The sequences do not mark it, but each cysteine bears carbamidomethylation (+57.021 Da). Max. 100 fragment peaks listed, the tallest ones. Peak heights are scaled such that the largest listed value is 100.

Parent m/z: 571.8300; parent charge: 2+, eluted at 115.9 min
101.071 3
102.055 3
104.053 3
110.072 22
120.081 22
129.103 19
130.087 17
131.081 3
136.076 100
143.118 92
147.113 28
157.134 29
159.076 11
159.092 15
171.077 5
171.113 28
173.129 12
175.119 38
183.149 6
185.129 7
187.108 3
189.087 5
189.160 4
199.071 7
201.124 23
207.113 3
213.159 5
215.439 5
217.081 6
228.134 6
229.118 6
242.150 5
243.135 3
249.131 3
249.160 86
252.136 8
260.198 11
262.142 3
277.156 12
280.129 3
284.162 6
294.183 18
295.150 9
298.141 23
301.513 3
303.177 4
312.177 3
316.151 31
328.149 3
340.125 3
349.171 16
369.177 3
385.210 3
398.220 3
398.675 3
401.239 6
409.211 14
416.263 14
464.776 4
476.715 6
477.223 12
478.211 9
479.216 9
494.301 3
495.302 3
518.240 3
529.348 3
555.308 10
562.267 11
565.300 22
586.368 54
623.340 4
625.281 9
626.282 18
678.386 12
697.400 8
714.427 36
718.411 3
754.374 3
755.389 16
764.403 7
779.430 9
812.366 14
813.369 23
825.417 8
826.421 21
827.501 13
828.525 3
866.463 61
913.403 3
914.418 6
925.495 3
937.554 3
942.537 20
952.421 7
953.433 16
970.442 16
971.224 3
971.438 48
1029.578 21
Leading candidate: LSDLQGILQR - 99%
Modifications: none | Molecular formula: C49H87N15O16 | Calculated monoisotopic mass: 1141.6455 Da | Precursor mass error: -0.1 ppm | Cleavages seen: 9 of 9 | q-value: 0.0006 | Precursor neutral mass: 1141.645 Da | Residues the ladder does not order: none
Fragment ions: immonium Q (101.071), a2 (173.129), y1 (175.119), b2 (201.124), b3-H2O (298.141), y2 (303.177), b3 (316.151), y3 (416.263), y4 (529.348), y5 (586.368), y6-NH3 (697.400), y6 (714.427), y8 (942.537), y9 (1029.578)

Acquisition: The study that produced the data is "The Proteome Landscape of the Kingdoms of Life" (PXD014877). Conditions of this sample: organism: Gallus gallus; fraction: high-pH fraction 7. Protease: trypsin. Instrument: Q Exactive, HCD.